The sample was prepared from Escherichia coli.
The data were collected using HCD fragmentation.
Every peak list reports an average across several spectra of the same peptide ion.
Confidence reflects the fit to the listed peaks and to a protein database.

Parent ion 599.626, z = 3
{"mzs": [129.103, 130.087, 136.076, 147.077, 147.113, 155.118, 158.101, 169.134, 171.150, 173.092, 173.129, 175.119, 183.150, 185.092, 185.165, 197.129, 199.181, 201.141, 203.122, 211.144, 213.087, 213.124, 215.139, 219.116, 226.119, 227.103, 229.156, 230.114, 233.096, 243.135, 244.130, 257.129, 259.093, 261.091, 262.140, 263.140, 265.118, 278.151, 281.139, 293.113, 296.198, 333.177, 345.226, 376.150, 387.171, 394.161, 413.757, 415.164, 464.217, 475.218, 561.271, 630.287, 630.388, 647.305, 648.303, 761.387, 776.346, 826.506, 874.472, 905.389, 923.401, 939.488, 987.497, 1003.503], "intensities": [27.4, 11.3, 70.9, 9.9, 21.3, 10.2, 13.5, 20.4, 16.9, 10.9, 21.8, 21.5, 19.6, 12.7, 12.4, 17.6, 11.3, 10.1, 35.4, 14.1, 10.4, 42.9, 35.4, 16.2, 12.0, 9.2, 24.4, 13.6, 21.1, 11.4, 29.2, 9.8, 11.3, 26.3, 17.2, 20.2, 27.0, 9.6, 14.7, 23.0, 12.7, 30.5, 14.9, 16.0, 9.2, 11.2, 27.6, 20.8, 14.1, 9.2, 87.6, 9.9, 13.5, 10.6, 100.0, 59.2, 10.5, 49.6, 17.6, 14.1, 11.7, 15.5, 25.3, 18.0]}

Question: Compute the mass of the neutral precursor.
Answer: The m/z less the proton mass (1.00728), all multiplied by 3, is 1795.856 Da.

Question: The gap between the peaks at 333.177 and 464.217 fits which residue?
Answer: They sit 131.040 apart, and that matches methionine (M) (residue mass 131.040).

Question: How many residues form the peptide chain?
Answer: A total of 16 residues.

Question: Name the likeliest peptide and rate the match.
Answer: YETVTAEELLSPMADK
P(correct): 99%

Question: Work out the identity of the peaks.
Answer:
129.103	y1-H2O
130.087	y1-NH3
136.076	imm(Y)
147.113	y1
173.092	TA internal
185.092	SP internal
215.139	EL-CO internal
243.135	EL internal
244.130	y2-H2O
259.093	EE internal
262.140	y2
265.118	a2
281.139	y5^2+
293.113	b2
333.177	y3
376.150	b3-H2O
387.171	SPMA internal
394.161	b3
415.164	PMAD internal
464.217	y4
475.218	b4-H2O
561.271	y5
630.287	y6-H2O
647.305	b6-H2O
648.303	y6
761.387	y7
776.346	b7-H2O
874.472	y8
905.389	b8-H2O
923.401	b8

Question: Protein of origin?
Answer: Respiratory nitrate reductase 1 alpha chain (narG, P09152), residues 621 to 636.

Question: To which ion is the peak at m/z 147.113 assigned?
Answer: The identity of the m/z 147.113 peak is y1: the last residue (K), charge 1+.

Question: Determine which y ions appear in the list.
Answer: y1, y2, y3, y4, y5, y6, y7 and y8.